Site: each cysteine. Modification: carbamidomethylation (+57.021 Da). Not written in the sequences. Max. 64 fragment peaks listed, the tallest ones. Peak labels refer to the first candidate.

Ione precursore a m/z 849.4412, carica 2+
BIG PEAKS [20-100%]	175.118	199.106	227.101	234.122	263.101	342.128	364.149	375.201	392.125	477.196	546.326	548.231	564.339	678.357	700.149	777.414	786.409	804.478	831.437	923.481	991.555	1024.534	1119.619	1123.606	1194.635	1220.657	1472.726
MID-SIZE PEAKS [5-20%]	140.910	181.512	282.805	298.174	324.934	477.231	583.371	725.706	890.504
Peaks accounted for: 175.118: y1 +R, 678.357: y5, 777.414: y6 +V, 890.504: y7 +I, 991.555: y8 +T, 1119.619: y9 +Q, 1220.657: y10 +T, 375.201: internal NLF
ID: EGKYTQTIVENLFR
Assignment confidence: 99%
Molecular formula: C76H120N20O24
Calculated mass: 1696.8784 Da
Mass error: -6.2 ppm
Backbone bonds with an ion: 7 of 13
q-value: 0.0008
Protein match: Hypothetical lipoprotein (Fjoh_1066, A5FL25)
Location: 149-162
Protein's organism: Flavobacterium johnsoniae
Observed mass: 1696.868 Da
Order taken from the database: E1-Y4, E10-F13

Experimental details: The sample was taken from Flavobacterium johnsoniae UW101. Experimental condition: strain: UW101; material: soluble fraction; extract: SDS-PAGE gel bands, trypsin digest. The proteins underwent trypsin digestion. For these measurements the instrument was Orbitrap Fusion Lumos.